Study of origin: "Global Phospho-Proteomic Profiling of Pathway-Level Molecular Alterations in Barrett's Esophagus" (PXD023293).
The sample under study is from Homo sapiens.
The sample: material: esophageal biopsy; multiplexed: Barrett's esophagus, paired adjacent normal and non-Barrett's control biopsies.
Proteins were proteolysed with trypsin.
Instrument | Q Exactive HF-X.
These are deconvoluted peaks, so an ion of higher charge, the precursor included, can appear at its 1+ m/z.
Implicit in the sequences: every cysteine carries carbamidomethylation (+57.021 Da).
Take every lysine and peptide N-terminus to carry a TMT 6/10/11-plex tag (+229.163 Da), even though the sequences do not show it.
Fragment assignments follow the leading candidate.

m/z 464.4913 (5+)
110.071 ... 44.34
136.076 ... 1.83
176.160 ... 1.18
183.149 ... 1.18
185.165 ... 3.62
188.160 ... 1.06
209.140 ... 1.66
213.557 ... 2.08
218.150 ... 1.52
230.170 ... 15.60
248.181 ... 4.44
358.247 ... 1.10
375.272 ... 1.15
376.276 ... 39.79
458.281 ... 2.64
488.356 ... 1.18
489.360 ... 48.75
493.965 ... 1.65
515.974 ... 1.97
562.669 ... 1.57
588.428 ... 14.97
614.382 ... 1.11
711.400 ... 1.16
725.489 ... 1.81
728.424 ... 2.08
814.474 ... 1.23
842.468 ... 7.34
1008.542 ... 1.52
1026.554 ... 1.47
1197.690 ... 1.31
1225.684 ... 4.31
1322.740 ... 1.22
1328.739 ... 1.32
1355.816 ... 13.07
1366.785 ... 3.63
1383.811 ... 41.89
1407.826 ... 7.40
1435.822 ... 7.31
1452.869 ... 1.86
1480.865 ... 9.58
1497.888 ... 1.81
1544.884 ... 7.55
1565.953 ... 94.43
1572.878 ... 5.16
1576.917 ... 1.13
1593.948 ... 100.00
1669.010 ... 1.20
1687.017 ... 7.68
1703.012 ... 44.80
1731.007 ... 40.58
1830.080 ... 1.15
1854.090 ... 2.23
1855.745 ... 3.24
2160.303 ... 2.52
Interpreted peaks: 110.07: H immonium, 230.17: cleaved tag, 376.28: y1, 458.28: b2, 489.36: y2, 588.43: y3, 614.38: b3, 711.40: b4-NH3, 725.49: y4, 728.42: b4, 814.47: a5, 842.47: b5, 1008.54: b7-H2O, 1026.55: b7, 1355.82: a8, 1366.79: b8-NH3, 1383.81: b8, 1452.87: a9, 1480.87: b9, 1565.95: a10, 1576.92: b10-NH3, 1593.95: b10, 1703.01: a11, 1731.01: b11, 1830.08: b12
Candidates:
1. LDRNNPSKPLHVIK: 0.99
Modified residues: only the fixed ones
Precursor error: -0.1 ppm
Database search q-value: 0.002
Protein match: WD repeat-containing protein 1 (WDR1, O75083)
Residues: 304-317
Taxon: Homo sapiens
Measured neutral mass: 2317.420 Da
Specificity: one end was not made by the enzyme
Stretches of unproven order: L1-D2, P6-S7